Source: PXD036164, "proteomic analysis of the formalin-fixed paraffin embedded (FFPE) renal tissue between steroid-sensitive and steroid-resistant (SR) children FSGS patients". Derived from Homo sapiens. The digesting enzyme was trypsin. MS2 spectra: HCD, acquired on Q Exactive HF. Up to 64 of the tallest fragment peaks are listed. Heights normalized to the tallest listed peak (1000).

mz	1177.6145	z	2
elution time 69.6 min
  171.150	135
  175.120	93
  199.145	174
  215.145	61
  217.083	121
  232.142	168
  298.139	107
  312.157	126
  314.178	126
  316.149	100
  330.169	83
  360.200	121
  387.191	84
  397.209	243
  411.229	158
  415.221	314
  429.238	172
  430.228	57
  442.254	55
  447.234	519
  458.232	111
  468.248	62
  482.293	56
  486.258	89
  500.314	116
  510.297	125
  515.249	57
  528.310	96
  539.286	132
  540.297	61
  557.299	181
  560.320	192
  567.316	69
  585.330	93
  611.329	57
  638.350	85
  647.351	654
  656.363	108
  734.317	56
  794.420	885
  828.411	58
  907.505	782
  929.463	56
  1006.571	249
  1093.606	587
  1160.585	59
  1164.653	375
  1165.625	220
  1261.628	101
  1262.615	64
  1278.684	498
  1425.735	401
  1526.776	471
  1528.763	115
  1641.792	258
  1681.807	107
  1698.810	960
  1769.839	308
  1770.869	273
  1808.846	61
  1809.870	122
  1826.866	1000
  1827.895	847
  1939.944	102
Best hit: VVDTLGAGDTFNASVIFSLSQGR (99%)
Modifications: none
Mass error: +9.8 ppm
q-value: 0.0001
Species: Homo sapiens
Residues the ladder does not order: G8-D9
Annotated peaks: 171.15 (a2); 175.12 (y1); 199.15 (b2); 217.08 (internal-DT); 232.14 (y2); 298.14 (internal-VDT-H2O); 312.16 (internal-DTL-H2O); 314.18 (b3); 316.15 (internal-VDT); 330.17 (internal-DTL); 360.20 (y3); 387.19 (internal-DTLG); 397.21 (b4-H2O); 415.22 (b4); 429.24 (internal-VDTL); 447.23 (y4); 500.31 (a5); 510.30 (b5-H2O); 528.31 (b5); 560.32 (y5); 567.32 (b6-H2O); 585.33 (b6); 638.35 (b7-H2O); 647.35 (y6); 656.36 (b7); 794.42 (y7); 828.41 (b9); 907.51 (y8); 929.46 (b10); 1006.57 (y9); 1093.61 (y10); 1164.65 (y11); 1261.63 (b13); 1278.68 (y12); 1681.81 (y16-NH3); 1809.87 (y18-NH3)